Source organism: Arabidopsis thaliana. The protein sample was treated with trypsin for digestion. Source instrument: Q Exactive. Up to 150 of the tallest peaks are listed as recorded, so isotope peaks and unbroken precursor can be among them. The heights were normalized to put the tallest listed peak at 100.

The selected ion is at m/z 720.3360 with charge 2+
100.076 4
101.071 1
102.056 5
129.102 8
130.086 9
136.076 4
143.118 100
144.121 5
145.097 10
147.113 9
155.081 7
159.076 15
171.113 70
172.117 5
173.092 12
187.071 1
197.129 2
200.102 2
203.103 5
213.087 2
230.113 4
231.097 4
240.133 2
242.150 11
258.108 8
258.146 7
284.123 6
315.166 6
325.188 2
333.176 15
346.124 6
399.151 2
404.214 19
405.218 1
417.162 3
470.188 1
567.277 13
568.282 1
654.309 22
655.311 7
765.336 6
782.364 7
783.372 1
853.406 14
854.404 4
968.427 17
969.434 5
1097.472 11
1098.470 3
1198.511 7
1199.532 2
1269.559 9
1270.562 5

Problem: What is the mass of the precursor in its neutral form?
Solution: Multiplying (m/z − 1.00728) by 2 gives a neutral mass of 1438.657 Da.

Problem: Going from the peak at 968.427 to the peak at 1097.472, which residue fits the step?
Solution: Observed 129.045, residue mass 129.043, matched to glutamate (E).

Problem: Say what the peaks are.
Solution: y1 at 147.113; y2 at 333.176; y3 at 404.214; y4 at 567.277; y5 at 654.309; y6 at 782.364; y7 at 853.406; y8 at 968.427; y9 at 1097.472; y10 at 1198.511; y11 at 1269.559; b2 at 171.113; b3 at 242.150; y1-H2O at 129.102; y1-NH3 at 130.086; y2-H2O at 315.166; y6-NH3 at 765.336; b4-H2O at 325.188; a2 at 143.118; AT-CO internal at 145.097; AT-H2O internal at 155.081; DA-CO internal at 159.076; AT internal at 173.092; DA internal at 187.071; AQ internal at 200.102; TE-CO internal at 203.103; TE-H2O internal at 213.087; AE(+57.02)-CO internal at 230.113; TE internal at 231.097; AE(+57.02) internal at 258.108; TED internal at 346.124; ATED internal at 417.162; imm(Q) at 101.071; imm(E) at 102.056; imm(Y) at 136.076; a2 isotope at 144.121; b2 isotope at 172.117; y3 isotope at 405.218; y4 isotope at 568.282; y5 isotope at 655.311; y6 isotope at 783.372; y7 isotope at 854.404; y8 isotope at 969.434; y9 isotope at 1098.470; y11 isotope at 1270.562

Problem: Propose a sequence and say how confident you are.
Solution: AVATEDAQSYAE(+57.02)K
Match probability: 90%

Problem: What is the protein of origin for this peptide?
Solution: Ras-related protein RABA2a (RABA2A, O04486), residues 134 to 146; it is shared, with other genes numbering 1.

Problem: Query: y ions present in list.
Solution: y1, y2, y3, y4, y5, y6, y7, y8, y9, y10 and y11.

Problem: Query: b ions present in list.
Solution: b2 and b3.